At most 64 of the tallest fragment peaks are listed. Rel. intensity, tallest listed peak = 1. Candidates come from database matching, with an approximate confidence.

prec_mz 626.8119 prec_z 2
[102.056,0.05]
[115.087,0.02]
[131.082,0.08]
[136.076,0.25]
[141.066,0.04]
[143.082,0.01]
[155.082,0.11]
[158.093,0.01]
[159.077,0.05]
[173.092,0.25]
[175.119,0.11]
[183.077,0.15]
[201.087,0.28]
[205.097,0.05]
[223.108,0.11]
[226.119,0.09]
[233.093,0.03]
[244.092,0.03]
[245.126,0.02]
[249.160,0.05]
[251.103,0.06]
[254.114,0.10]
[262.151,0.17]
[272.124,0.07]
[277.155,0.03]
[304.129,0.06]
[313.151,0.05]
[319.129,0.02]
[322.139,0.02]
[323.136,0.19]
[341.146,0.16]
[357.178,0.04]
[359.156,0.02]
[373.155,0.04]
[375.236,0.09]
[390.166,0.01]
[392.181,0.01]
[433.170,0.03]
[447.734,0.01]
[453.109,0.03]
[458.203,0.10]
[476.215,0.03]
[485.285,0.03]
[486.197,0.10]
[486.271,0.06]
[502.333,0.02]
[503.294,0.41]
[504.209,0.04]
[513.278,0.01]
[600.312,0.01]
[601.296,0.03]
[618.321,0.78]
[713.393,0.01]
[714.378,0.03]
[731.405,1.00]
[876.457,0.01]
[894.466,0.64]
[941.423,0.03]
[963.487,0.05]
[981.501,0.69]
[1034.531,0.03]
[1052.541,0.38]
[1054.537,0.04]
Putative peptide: EAASYLDQISR [secure]
Modified residues: none; Formula: C53H85N15O20; Explained intensity: 87%; Bonds covered: 9 of 10; Protein: Proteasome activator complex subunit 3 (PSME3, P61289); Location: 171-181; Taxon: Homo sapiens; Precursor neutral mass: 1251.609 Da; Stretches of unproven order: E1-A2
Peak assignments:
175.119 → y1 +R
262.151 → y2 +S
375.236 → y3 +I
503.294 → y4 +Q
618.321 → y5 +D
731.405 → y6 +L
894.466 → y7 +Y
447.734 → y7²⁺
981.501 → y8 +S
1052.541 → y9 +A
201.087 → b2 +EA
272.124 → b3 +A
359.156 → b4 +S
158.093 → y1-NH3
245.126 → y2-NH3
485.285 → y4-H2O
486.271 → y4-NH3
600.312 → y5-H2O
601.296 → y5-NH3
713.393 → y6-H2O
714.378 → y6-NH3
876.457 → y7-H2O
963.487 → y8-H2O
1034.531 → y9-H2O
183.077 → b2-H2O
254.114 → b3-H2O
341.146 → b4-H2O
504.209 → b5-H2O
102.056 → a1
173.092 → a2
115.087 → AA-CO internal
131.082 → AS-CO internal
141.066 → AS-H2O internal
143.082 → AA internal
159.077 → AS internal
223.108 → SY-CO internal
233.093 → SY-H2O internal
244.092 → DQ internal
249.160 → YL-CO internal
251.103 → SY internal
277.155 → YL internal
304.129 → ASY-H2O internal
322.139 → ASY internal
357.178 → LDQ internal
392.181 → YLD internal
136.076 → immonium Y

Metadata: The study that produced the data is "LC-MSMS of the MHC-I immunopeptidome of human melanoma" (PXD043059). This sample is of Homo sapiens origin. Recorded for this sample: extract: MHC class I immunoprecipitated peptides. The peptides were analyzed without enzymatic digestion. Acquired on orbitrap.